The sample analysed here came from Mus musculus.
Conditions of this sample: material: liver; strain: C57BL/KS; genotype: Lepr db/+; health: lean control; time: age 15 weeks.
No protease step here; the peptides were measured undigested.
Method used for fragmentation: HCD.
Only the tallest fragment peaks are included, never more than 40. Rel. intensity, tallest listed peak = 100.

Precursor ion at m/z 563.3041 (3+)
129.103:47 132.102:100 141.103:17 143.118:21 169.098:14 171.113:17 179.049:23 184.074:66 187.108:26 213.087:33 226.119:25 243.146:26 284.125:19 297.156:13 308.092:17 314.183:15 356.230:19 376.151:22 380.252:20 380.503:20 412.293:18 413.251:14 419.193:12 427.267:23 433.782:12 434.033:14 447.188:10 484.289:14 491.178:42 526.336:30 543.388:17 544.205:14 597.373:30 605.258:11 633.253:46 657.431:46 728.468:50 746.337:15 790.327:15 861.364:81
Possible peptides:
* APDYDALDVANKIGII (almost certain, 99%)
PTMs: none
Elemental formula: C76H122N18O25
Error: +4.5 ppm
Explained intensity: 65%
Protein: Large ribosomal subunit protein uL23 (Rpl23a, P62751)
Organism: Mus musculus
Measured neutral mass: 1686.890 Da
Stretches of unproven order: A1-P2, D5-A6, K12-I15
Peak assignments: y1 +I 132.102, y5 543.388, y6 +N 657.431, y7 +A 728.468, b2 +AP 169.098, b3 +D 284.125, b4 +Y 447.188, b6 +DA 633.253, b7 +L 746.337, b8 +D 861.364, b5-H2O 544.205, a2 141.103, a4 419.193, a6 605.258, int VA-CO 143.118, int VA 171.113, int PD 213.087, int NK 243.146, int ANK 314.183, int NKI 356.230, int PDY 376.151, int KIGI 412.293, int VANK 413.251, int ANKI 427.267, int PDYD 491.178